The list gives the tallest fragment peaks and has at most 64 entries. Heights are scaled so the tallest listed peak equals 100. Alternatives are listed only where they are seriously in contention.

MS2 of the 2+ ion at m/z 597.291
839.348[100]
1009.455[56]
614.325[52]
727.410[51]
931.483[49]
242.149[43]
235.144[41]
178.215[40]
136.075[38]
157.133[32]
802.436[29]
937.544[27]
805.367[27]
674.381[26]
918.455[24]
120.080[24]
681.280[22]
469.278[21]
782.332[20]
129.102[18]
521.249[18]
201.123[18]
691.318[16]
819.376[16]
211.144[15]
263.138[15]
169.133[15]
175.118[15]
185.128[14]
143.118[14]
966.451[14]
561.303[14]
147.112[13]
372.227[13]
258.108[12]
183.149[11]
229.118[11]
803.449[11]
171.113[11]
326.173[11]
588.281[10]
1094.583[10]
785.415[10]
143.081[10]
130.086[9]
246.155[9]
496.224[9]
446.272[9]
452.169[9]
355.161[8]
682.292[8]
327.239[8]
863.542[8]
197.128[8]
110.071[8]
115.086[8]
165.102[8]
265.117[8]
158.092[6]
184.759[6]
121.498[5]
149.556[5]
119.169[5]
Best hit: ALGLGTC[Carbamidomethyl]SGMAR, probability 0.99
Modified residues: carbamidomethylation on C7
Chemical formula: C47H84N16O16S2
Matched intensity: 30%
Cleavages seen: 8 of 11
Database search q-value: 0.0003
Protein: Synaptic vesicle 2-related protein (SVOP, Q8N4V2)
Protein positions: 458-469
Protein's organism: Homo sapiens
Residues whose order the peaks leave open: A1-L2, S8-M10
Labelled peaks: 157.133 is a2; 158.092 is y1-NH3; 175.118 is y1; 185.128 is b2; 242.149 is b3; 246.155 is y2; 496.224 is y10-H2O^2; 521.249 is y5; 588.281 is precursor-H2O^2; 681.280 is y6; 782.332 is y7; 839.348 is y8; 1009.455 is y10

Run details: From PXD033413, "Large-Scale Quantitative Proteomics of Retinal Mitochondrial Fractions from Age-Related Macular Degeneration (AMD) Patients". Source species: Homo sapiens. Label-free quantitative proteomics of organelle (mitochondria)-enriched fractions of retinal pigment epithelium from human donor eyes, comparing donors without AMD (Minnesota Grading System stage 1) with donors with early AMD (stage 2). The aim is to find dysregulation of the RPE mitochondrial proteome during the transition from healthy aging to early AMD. Recorded for this sample: material: retinal pigment epithelium, organelle-enriched fraction; clinical group: early AMD (Minnesota Grading System stage 2). The protease here was trypsin. Acquisition was done on Orbitrap Fusion Lumos.